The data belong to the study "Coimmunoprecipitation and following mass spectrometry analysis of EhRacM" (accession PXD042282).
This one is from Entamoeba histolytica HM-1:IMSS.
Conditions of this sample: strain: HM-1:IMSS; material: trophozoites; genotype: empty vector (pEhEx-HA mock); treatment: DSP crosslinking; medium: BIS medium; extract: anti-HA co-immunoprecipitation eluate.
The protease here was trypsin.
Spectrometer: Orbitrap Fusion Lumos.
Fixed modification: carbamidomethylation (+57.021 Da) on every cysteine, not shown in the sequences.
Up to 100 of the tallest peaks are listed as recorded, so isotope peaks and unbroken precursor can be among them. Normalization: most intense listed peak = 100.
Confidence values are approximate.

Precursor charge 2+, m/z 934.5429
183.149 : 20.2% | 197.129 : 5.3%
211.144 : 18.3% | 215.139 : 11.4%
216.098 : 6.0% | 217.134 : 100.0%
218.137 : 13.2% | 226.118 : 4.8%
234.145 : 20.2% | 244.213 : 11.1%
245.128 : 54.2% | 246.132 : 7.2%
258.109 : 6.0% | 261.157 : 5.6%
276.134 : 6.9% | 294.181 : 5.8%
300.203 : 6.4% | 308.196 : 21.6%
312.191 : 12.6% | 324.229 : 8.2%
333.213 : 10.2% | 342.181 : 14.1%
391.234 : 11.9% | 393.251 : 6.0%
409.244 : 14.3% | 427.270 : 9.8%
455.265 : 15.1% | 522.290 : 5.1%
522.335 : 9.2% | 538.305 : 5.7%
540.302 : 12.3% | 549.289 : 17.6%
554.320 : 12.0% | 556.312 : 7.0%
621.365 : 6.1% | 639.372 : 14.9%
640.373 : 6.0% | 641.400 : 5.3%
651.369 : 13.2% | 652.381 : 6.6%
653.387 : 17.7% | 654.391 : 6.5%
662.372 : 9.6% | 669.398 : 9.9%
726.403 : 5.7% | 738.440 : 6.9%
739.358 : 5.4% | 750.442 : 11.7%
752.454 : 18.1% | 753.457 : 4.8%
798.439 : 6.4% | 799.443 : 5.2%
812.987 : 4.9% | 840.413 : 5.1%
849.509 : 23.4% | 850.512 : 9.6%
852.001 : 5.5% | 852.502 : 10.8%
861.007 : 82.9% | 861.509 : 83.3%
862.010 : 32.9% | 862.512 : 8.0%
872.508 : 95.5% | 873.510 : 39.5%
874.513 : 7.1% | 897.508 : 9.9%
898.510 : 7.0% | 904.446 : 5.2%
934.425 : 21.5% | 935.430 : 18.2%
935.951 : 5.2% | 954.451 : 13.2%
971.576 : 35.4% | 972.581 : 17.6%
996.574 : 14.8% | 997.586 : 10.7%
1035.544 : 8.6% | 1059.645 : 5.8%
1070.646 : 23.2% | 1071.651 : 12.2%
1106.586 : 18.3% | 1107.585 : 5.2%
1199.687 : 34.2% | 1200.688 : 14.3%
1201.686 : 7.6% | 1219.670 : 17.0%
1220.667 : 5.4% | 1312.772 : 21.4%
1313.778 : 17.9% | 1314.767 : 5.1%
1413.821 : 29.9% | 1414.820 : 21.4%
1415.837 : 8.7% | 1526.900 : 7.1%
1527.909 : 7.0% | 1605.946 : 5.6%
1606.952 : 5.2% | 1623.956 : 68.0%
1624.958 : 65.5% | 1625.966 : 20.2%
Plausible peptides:
1. FPPLTLEVVPLLSEVSK | very strong, 99%
Modified residues: none | Chemical formula: C89H146N18O25 | Calculated monoisotopic mass: 1867.0707 Da | Intensity explained: 80% | Bonds covered: 13 of 16 | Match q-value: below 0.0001 | Species: Entamoeba histolytica | Observed mass: 1867.071 Da | Order taken from the database: P10-L11, S13-E14, S16-K17
Ion assignments: 183.149 -> internal PL-CO, 197.129 -> internal VP, 211.144 -> internal PL, 215.139 -> internal LT, 217.134 -> a2, 218.137 -> a2 13C, 234.145 -> y2, 245.128 -> b2, 246.132 -> b2 13C, 294.181 -> internal PLT-H2O, 308.196 -> internal PPL, 312.191 -> internal PLT, 324.229 -> internal PLL, 333.213 -> y3, 342.181 -> b3, 409.244 -> internal PPLT, 427.270 -> a4, 455.265 -> b4, 538.305 -> b5-H2O, 540.302 -> internal PLLSE, 549.289 -> y5, 554.320 -> internal PLTLE, 556.312 -> b5, 639.372 -> internal PLLSEV, 640.373 -> internal PLLSEV 13C, 641.400 -> a6, 651.369 -> internal PPLTLE, 653.387 -> internal PLTLEV, 654.391 -> internal PLTLEV 13C, 662.372 -> y6, 669.398 -> b6, 798.439 -> b7, 799.443 -> b7 13C, 852.001 -> y16-H2O(2+), 852.502 -> y16-NH3(2+), 861.007 -> y16(2+), 861.509 -> y16(2+) 13C, 862.010 -> y16(2+) 13C2, 862.512 -> y16(2+) 13C3, 872.508 -> y8, 873.510 -> y8 13C, 874.513 -> y8 13C2, 897.508 -> b8, 898.510 -> b8 13C, 971.576 -> y9, 972.581 -> y9 13C, 996.574 -> b9, 1070.646 -> y10, 1071.651 -> y10 13C, 1199.687 -> y11, 1200.688 -> y11 13C, 1201.686 -> y11 13C2, 1312.772 -> y12, 1313.778 -> y12 13C, 1413.821 -> y13, 1414.820 -> y13 13C, 1526.900 -> y14, 1527.909 -> y14 13C, 1605.946 -> y15-H2O, 1606.952 -> y15-H2O 13C, 1623.956 -> y15, 1624.958 -> y15 13C, 1625.966 -> y15 13C2